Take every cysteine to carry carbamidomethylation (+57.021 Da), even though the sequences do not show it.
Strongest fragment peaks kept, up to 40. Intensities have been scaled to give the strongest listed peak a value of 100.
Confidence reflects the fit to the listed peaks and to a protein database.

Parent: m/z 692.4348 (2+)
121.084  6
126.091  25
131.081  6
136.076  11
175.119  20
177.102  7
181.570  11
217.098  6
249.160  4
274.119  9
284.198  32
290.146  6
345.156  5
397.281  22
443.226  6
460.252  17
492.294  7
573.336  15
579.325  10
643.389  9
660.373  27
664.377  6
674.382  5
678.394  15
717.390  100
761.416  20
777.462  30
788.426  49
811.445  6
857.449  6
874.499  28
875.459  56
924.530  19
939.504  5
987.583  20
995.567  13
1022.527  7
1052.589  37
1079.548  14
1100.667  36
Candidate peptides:
  IK[Acetyl]LIISSIK[Acetyl]ER - probable
Error: +3.9 ppm
Intensity explained: 28%
Species: Saccharomyces cerevisiae
Order taken from the database: I1-K2, S7-E10
Assignments:
126.091,imm. K(ac)-NH3
175.119,y(1)
284.198,b(2)
397.281,b(3)
674.382,y(5)
761.416,y(6)
874.499,y(7)
987.583,y(8)
1100.667,y(9)

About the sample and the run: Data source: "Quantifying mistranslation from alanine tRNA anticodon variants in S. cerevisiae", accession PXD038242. Species of origin: Saccharomyces cerevisiae. Sample conditions: material: cells; medium: medium lacking leucine and uracil. The protease here was trypsin. Instrument and fragmentation method: Orbitrap Eclipse, HCD.